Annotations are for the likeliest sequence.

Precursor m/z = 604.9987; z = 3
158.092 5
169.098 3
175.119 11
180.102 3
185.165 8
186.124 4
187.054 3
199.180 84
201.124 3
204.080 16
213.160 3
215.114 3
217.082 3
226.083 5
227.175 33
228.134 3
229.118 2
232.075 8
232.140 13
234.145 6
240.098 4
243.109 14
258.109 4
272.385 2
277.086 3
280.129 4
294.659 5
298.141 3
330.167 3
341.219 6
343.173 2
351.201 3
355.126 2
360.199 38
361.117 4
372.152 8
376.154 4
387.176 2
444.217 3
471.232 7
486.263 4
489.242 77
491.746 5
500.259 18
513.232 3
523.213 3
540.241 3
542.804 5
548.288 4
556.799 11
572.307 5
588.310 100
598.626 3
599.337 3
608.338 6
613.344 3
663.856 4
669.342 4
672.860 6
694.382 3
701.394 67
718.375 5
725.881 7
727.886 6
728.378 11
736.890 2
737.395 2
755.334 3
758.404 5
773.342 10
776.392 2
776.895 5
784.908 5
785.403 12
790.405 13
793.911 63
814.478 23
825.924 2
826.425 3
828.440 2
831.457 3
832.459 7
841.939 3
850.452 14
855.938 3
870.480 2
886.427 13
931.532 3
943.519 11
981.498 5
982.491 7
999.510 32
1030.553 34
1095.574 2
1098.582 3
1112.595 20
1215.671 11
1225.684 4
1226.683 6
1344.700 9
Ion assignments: 175.119 = y1 +R | 232.140 = y2 +G | 360.199 = y3 +Q | 489.242 = y4 +E | 588.310 = y5 +V | 294.659 = y5++ | 701.394 = y6 +L | 351.201 = y6++ | 814.478 = y7 +L | 943.519 = y8 +E | 1030.553 = y9 +S | 1215.671 = y10 +K[Carbamidomethyl] | 608.338 = y10++ | 672.860 = y11++ +E | 736.890 = y12++ +Q | 793.911 = y13++ +N | 850.452 = y14++ +L | 227.175 = b2 +LL | 341.219 = b3 +N | 999.510 = b8 | 500.259 = b8++ | 1112.595 = b9 +L | 556.799 = b9++ | 1225.684 = b10 +L | 613.344 = b10++ | 158.092 = y1-NH3 | 215.114 = y2-NH3 | 343.173 = y3-NH3 | 471.232 = y4-H2O | 599.337 = y10-H2O++ | 663.856 = y11-H2O++ | 727.886 = y12-H2O++ | 728.378 = y12-NH3++ | 784.908 = y13-H2O++ | 785.403 = y13-NH3++ | 841.939 = y14-NH3++ | 981.498 = b8-H2O | 982.491 = b8-NH3 | 491.746 = b8-NH3++ | 1095.574 = b9-NH3 | 548.288 = b9-NH3++ | 199.180 = a2 | 185.165 = LV-CO internal | 201.124 = VE-CO internal | 213.160 = LV internal | 217.082 = SE internal | 228.134 = LN internal | 229.118 = VE internal | 240.098 = QE-H2O internal | 243.109 = NQ internal | 258.109 = QE internal | 330.167 = SEL internal | 372.152 = NQE internal | 737.395 = y12++ iso1 | 1226.683 = b10 iso1
Peptide candidates: {"LLNQEK[Carbamidomethyl]SELLVEQGR": "90%"}
Formula: C77H133N23O27 | Monoisotopic mass: 1811.9741 Da | Error: +0.1 ppm | Explained intensity: 80% | Cleavages seen: 14 of 14 | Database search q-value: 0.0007 | Protein's organism: Homo sapiens | Measured neutral mass: 1811.974 Da | Order not shown by the fragments: none

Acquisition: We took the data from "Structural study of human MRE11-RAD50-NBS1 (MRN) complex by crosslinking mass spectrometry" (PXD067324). Sample origin: Homo sapiens. MRN (Expi293F) with 80 bp dsDNA, ATP and ATM crosslinked with BS3, SDS-PAGE, in-gel trypsin digestion, C18 StageTips; EASY-nLC 1200 55 cm C18 column, Orbitrap Exploris 480 DDA top10, stepped HCD; xiSEARCH crosslink search. Proteins were digested with trypsin. Which instrument? Orbitrap Exploris 480. Peaks come from MaxQuant's processed lists, in which most multiply charged fragments are given as 1+.